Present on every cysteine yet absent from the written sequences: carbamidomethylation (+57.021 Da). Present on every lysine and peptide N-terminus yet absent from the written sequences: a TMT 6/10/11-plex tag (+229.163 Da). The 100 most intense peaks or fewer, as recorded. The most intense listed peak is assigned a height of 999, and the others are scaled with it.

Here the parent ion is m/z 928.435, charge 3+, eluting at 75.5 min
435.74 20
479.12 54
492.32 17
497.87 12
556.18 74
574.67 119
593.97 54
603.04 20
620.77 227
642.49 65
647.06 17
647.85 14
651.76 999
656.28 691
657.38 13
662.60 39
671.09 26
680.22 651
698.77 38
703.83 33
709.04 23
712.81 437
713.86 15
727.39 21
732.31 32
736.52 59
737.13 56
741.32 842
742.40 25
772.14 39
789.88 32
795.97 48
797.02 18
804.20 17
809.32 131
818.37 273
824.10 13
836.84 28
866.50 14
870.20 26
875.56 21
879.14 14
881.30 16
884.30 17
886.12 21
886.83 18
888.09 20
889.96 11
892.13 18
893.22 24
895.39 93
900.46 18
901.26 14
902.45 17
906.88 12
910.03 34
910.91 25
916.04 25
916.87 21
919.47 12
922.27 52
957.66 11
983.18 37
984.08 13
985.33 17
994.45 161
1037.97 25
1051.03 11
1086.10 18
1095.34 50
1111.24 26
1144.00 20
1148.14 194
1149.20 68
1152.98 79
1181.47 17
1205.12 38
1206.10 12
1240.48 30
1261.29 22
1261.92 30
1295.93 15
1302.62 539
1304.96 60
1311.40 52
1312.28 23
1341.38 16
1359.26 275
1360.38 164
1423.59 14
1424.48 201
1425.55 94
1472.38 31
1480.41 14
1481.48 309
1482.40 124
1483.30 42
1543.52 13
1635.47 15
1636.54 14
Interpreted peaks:
479.12	y4
593.97	y5 +D
709.04	y6 +D
795.97	y7 +S
1148.14	y11
574.67	y11 2+
1205.12	y12 +G
603.04	y12 2+
1302.62	y13 +P
651.76	y13 2+
1359.26	y14 +G
680.22	y14 2+
1472.38	y15 +L
736.52	y15 2+
772.14	y16 2+ +A
836.84	y17 2+ +E
870.20	b5
435.74	b5 2+
983.18	b6 +L
1111.24	b7 +Q
556.18	b7 2+
1240.48	b8 +E
620.77	b8 2+
1311.40	b9 +A
656.28	b9 2+
1424.48	b10 +L
712.81	b10 2+
1481.48	b11 +G
789.88	b12 2+ +P
895.39	b15 2+ +GPG
994.45	b17 2+ +PT
1037.97	b18 2+ +S
1095.34	b19 2+ +D
1152.98	b20 2+ +D
1261.29	b22 2+ +GC
1304.96	b23 2+ +S
809.32	b13-H2O 2+
741.32	b11 2+ or b4
818.37	b13 2+ or y23 3+
797.02	y7 iso1
984.08	b6 iso1
1149.20	y11 iso1
1206.10	y12 iso1
1312.28	b9 iso1
1360.38	y14 iso1
1425.55	b10 iso1
1482.40	b11 iso1
Sequence: THCLELQEALGPGPGPTSDDGCSR
Reliability: 99%
Alternative assignments: -
Mods: only the fixed ones
Monoisotopic mass: 2782.2853 Da
Matched intensity: 87%
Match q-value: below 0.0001
Protein: Probable thioesterase PNKD (Pnkd, Q69ZP3)
Residues: 345-368
Measured neutral mass: 2782.283 Da
Residues whose order the peaks leave open: T1-E5, P14-G15, P16-T17, G21-C22

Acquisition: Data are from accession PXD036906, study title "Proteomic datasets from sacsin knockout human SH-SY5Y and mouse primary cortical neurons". Sample origin: Mus musculus. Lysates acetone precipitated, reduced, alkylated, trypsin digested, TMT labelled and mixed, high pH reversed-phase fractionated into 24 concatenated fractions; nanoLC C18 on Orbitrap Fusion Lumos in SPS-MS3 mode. Digested with trypsin. The method of fragmentation was CID. Fragment tolerance: 0.5 m/z.